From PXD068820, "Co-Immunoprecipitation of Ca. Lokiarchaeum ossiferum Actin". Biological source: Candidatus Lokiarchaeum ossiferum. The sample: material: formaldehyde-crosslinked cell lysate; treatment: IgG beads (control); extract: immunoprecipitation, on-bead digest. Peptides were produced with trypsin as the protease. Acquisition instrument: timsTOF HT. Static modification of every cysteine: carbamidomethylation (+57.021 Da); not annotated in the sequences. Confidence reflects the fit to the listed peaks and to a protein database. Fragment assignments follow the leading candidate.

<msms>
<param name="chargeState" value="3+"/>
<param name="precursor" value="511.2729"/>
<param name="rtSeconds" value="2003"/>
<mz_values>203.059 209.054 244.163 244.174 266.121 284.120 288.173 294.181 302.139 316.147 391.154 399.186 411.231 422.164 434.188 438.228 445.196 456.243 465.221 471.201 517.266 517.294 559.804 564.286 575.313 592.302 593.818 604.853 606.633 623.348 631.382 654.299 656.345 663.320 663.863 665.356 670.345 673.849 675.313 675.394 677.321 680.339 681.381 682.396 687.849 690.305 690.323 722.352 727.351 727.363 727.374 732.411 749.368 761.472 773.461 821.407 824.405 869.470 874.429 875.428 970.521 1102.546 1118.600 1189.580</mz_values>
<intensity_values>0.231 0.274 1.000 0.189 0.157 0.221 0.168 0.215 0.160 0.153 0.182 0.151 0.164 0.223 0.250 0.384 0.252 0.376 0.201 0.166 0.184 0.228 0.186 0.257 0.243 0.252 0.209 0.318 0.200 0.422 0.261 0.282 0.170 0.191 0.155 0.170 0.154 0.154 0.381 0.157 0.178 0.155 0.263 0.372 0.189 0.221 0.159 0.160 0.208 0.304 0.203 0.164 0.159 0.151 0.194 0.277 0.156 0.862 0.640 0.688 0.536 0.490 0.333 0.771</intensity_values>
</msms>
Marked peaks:
y2 244.163
b3-H2O 284.120
b3 302.139
internal-SDL 316.147
y4-H2O 438.228
y4 456.243
y6 681.381
y8 869.470
y9 970.521
Ranked matches:
1. VSDLFTSTPKPDPK (confidence 90%)
Formula: C69H110N16O23
Calculated mass: 1530.7930 Da
Share of listed intensity explained: 23%
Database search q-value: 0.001
Organism: Candidatus Lokiarchaeum
Order not shown by the fragments: V1-D3, L4-F5, S7-T8, P9-K10, P11-D12, P13-K14